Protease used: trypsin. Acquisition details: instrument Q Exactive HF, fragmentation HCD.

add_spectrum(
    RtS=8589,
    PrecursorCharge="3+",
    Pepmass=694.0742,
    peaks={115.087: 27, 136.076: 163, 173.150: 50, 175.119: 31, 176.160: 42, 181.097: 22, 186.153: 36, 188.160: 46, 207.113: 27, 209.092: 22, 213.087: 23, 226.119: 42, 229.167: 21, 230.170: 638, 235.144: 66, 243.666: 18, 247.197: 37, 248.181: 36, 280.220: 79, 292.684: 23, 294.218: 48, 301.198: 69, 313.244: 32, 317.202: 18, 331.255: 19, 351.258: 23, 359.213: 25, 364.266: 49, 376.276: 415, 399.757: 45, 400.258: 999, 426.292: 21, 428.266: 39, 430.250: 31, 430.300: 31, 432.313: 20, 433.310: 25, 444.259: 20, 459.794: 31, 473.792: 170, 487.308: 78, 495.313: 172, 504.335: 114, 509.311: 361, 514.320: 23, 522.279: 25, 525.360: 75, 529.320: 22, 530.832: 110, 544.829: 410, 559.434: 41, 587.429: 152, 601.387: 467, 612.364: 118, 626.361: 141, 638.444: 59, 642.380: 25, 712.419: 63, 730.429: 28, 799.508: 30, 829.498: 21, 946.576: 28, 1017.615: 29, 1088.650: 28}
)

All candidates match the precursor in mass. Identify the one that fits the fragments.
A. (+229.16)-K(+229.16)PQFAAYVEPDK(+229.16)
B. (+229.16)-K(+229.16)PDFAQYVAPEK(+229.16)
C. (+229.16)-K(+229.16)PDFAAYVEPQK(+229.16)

Result: C, (+229.16)-K(+229.16)PDFAAYVEPQK(+229.16). How many b and y ions match? 3 for A, 9 for B and 17 for C.

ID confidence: confident, 99%
Fragment annotation: 376.28 y1, 504.34 y2, 601.39 y3, 301.20 y3++, 730.43 y4, 829.50 y5, 587.43 b1, 294.22 b1++, 799.51 b3, 400.26 b3++, 946.58 b4, 473.79 b4++, 1017.62 b5, 509.31 b5++, 1088.65 b6, 544.83 b6++, 626.36 b7++, 487.31 y2-NH3, 292.68 y3-NH3++, 712.42 y4-H2O, 559.43 a1, 213.09 int. PD, 226.12 int. PQ, 136.08 imm Y, 230.17 cleaved tag